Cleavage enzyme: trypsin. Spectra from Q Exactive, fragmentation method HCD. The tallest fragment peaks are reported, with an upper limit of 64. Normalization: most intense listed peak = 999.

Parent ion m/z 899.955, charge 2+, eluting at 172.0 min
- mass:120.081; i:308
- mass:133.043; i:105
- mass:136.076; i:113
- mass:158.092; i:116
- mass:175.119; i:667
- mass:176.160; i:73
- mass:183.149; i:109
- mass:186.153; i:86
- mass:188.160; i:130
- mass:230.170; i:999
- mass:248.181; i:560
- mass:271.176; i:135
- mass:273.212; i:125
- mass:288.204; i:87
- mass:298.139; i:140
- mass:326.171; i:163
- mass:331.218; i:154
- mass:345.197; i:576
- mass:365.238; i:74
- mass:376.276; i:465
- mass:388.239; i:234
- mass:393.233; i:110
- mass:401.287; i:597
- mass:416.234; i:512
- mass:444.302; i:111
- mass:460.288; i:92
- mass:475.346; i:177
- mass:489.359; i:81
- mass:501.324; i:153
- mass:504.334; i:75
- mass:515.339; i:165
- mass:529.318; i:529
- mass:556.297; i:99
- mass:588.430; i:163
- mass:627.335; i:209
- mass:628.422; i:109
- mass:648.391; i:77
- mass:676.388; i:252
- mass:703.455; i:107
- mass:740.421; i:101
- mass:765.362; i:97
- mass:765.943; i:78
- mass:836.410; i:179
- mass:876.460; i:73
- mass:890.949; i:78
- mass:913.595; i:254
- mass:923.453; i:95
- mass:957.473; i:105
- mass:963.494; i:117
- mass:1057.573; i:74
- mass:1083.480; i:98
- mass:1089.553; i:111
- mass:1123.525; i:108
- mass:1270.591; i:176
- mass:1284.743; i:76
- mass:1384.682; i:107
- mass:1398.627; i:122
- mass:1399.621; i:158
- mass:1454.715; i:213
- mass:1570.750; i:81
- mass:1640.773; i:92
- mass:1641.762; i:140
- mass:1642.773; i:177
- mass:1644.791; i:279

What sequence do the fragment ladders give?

The precursor appears at m/z 899.955 with charge 2+; its neutral mass is 1797.895 Da.

We read the y series from the C-terminus, starting from water plus a proton (19.018):
y1 175.119: +156.101 = R
y2 288.204: +113.085 = L/I
y3 401.287: +113.083 = L/I
y? 876.460: +475.173 = unidentified residues
y? 963.494: +87.034 = S
y? 1123.525: +160.031 = C(+57.02)
y? 1270.591: +147.066 = F
y? 1454.715: +184.124 = a mass that would fit A + L/I
MH+ - last y ion: 344.19 = D with the terminal +229.16

Reading the b ions from the N-terminus, with a proton (1.007) as the start:
b1 345.197: +344.190 = D with the terminal +229.16
b2 416.234: +71.037 = A
b3 529.318: +113.084 = L/I
b4 676.388: +147.070 = F
b5 836.410: +160.022 = C(+57.02)
b6 923.453: +87.043 = S
b7 1083.480: +160.027 = C(+57.02)
b? 1398.627: +315.147 = unidentified residues
Mass difference, last b ion to MH+ minus H2O: 382.27 = unidentified residues

Putting the steps together: [TMT6plex]-DALFC[Carbamidomethyl]SC[Carbamidomethyl]<315.147>LLR. This is not a full sequence. I and L are not distinguished.

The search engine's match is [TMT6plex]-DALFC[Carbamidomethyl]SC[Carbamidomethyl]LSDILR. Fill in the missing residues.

- LSD: calculated 315.143, observed 315.147
Total: 1797.896 Da calculated, 1797.895 Da from the precursor.

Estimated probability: 0.99
Ions assigned:
- 230.170: cleaved tag
- 175.119: y1
- 401.287: y3
- 345.197: b1
- 529.318: b3
- 416.234: b2
- 120.081: imm. F
- 676.388: b4
- 388.239: a2
- 1454.715: y12
- 836.410: b5
- 1270.591: y10
- 1399.621: b10 13C
- 501.324: a3
- 271.176: y2-NH3
- 1398.627: b10
- 963.494: y8
- 158.092: y1-NH3
- 1123.525: y9
- 133.043: imm. C(cam)
- 1083.480: b7
- 923.453: b6
- 288.204: y2
- 890.949: p-H2O++
- 648.391: a4
- 876.460: y7